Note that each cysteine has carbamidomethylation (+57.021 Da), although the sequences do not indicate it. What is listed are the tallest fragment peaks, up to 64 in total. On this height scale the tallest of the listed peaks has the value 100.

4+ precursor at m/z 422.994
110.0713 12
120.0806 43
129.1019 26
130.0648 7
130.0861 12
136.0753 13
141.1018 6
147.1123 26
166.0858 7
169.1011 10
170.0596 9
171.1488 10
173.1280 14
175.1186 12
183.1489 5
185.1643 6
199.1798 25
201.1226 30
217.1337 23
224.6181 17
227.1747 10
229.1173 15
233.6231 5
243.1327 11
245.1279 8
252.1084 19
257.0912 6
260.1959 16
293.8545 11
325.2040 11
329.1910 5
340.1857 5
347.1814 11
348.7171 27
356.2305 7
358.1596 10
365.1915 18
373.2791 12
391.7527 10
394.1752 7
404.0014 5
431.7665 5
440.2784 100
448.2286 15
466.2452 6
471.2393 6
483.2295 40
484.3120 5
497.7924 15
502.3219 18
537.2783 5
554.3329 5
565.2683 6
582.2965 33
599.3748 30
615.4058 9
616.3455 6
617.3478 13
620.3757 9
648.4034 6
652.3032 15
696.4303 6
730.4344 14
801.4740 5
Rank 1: NRPDVLDPALLRPGR
Confidence: 99%
PTMs: none | Chemical formula: C73H125N25O21 | Matched intensity: 27% | Cleavage: one end was not made by the enzyme | Stretches of unproven order: N1-D4, L10-R12, P13-G14
Interpreted peaks:
ion	m/z
y8(2+)	440.2784
b4	483.2295
b5	582.2965
y9(2+)	497.7924
y1	175.1186
y8(3+)	293.8545
y7(2+)	391.7527
y6(2+)	356.2305
b5-NH3	565.2683
y8-NH3(2+)	431.7665
y3	329.1910
y10(2+)	554.3329

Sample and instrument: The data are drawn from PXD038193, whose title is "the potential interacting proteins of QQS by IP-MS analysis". Sample: Arabidopsis thaliana. Conditions of this sample: material: anthers; time: flower stage 12-15; genotype: QQS overexpression (35S:QQS-Flag); extract: anti-FLAG immunoprecipitation. Protein cleavage by trypsin. Measured on LTQ (HCD).